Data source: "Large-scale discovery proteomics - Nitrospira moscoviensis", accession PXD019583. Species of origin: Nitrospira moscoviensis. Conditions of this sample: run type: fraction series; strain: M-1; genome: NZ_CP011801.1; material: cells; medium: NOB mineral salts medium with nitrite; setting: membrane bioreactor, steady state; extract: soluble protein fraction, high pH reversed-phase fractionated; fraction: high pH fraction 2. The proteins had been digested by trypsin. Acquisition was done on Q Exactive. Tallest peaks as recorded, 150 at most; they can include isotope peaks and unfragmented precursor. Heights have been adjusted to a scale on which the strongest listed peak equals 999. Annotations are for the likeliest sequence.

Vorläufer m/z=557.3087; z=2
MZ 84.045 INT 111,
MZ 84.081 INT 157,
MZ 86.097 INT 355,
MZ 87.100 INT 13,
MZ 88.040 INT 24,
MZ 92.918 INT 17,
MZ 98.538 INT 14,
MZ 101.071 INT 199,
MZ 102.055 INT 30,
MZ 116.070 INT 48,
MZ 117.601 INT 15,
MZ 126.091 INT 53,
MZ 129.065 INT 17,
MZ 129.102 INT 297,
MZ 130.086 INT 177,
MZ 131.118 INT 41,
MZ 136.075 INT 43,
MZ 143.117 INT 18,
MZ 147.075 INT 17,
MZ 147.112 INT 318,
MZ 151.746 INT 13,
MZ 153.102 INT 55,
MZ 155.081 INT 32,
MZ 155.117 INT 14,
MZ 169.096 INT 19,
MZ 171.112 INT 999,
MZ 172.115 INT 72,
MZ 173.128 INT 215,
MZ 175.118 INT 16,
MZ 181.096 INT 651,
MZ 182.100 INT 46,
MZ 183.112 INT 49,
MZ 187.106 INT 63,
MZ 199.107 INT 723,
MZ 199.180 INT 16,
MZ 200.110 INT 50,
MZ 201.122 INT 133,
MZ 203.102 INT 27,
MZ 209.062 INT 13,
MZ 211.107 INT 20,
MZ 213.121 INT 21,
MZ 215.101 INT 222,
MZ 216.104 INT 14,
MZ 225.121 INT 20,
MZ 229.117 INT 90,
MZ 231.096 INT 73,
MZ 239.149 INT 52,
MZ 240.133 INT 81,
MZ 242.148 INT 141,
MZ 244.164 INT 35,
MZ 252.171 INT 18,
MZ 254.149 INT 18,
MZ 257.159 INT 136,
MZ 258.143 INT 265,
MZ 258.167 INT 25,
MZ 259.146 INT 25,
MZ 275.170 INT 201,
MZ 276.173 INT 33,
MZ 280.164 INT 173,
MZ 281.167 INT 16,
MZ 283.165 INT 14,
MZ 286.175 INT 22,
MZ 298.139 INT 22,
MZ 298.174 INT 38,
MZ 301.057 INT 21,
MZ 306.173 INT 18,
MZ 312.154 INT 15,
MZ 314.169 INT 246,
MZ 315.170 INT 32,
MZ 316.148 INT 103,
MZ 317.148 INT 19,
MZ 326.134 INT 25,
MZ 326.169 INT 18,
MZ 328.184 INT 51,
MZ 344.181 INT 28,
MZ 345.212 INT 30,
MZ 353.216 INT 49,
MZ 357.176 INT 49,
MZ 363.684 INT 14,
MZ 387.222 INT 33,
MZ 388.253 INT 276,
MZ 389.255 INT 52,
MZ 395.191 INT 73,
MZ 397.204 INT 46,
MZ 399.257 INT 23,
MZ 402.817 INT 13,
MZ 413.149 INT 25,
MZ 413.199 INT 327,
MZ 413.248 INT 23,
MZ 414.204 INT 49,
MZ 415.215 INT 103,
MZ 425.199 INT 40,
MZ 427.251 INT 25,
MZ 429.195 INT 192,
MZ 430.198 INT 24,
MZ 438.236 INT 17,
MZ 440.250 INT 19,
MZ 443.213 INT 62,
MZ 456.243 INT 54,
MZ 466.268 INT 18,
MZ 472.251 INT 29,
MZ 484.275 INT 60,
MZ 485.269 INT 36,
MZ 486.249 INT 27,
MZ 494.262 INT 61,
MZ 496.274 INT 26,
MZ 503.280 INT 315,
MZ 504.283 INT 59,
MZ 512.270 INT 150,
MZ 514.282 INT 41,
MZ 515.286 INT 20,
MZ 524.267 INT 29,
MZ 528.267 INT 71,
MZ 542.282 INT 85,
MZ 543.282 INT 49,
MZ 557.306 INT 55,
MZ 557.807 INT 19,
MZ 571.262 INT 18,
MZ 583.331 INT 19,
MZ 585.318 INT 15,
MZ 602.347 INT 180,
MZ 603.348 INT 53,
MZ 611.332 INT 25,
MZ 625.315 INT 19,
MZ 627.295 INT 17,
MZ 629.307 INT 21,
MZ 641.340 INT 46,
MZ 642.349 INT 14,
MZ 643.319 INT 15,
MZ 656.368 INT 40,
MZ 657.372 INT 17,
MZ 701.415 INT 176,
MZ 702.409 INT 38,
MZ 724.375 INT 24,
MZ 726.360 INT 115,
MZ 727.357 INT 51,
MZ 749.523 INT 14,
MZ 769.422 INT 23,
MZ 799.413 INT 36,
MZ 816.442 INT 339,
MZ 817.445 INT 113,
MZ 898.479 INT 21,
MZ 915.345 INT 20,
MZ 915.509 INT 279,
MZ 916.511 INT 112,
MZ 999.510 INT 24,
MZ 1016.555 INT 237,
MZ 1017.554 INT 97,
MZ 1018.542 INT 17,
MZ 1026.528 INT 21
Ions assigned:
* 147.112 = y1 +K
* 275.170 = y2 +Q
* 388.253 = y3 +L
* 503.280 = y4 +D
* 602.347 = y5 +V
* 701.415 = y6 +V
* 816.442 = y7 +D
* 915.509 = y8 +V
* 1016.555 = y9 +T
* 199.107 = b2 +PT
* 298.174 = b3 +V
* 413.199 = b4 +D
* 512.270 = b5 +V
* 611.332 = b6 +V
* 726.360 = b7 +D
* 129.102 = y1-H2O
* 130.086 = y1-NH3
* 257.159 = y2-H2O
* 258.143 = y2-NH3
* 485.269 = y4-H2O
* 486.249 = y4-NH3
* 585.318 = y5-NH3
* 799.413 = y7-NH3
* 898.479 = y8-NH3
* 181.096 = b2-H2O
* 280.164 = b3-H2O
* 395.191 = b4-H2O
* 494.262 = b5-H2O
* 171.112 = a2
* 484.275 = a5
* 557.306 = precursor^2+
* 173.128 = internal TV-CO
* 183.112 = internal TV-H2O
* 187.106 = internal VD-CO
* 201.122 = internal TV
* 215.101 = internal VD
* 229.117 = internal DL
* 242.148 = internal LQ
* 298.139 = internal TVD-H2O
* 314.169 = internal VDV
* 316.148 = internal TVD
* 328.184 = internal VDL
* 357.176 = internal DLQ
* 415.215 = internal TVDV
* 427.251 = internal VVDL
* 429.195 = internal DVVD
* 456.243 = internal VDLQ
* 84.045 = imm(Q-NH3)
* 84.081 = imm(K-NH3)
* 86.097 = imm(L/I)
* 88.040 = imm(D)
* 101.071 = imm(Q)
* 87.100 = imm(L/I) 13C
* 172.115 = a2 13C
* 182.100 = b2-H2O 13C
* 200.110 = b2 13C
* 216.104 = internal VD 13C
* 259.146 = y2-NH3 13C
* 276.173 = y2 13C
* 281.167 = b3-H2O 13C
* 315.170 = internal VDV 13C
* 389.255 = y3 13C
* 414.204 = b4 13C
* 430.198 = internal DVVD 13C
* 504.283 = y4 13C
* 557.807 = precursor^2+ 13C
* 603.348 = y5 13C
* 727.357 = b7 13C
* 817.445 = y7 13C
* 916.511 = y8 13C
* 1017.554 = y9 13C
Proposed sequence: PTVDVVDLQK
Chance of being right: 0.99
Mods: none; Elemental formula: C49H84N12O17; Theoretical neutral mass: 1112.6077 Da; Precursor error: -4.4 ppm; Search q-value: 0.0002; Taxon: Nitrospira moscoviensis; Order taken from the database: none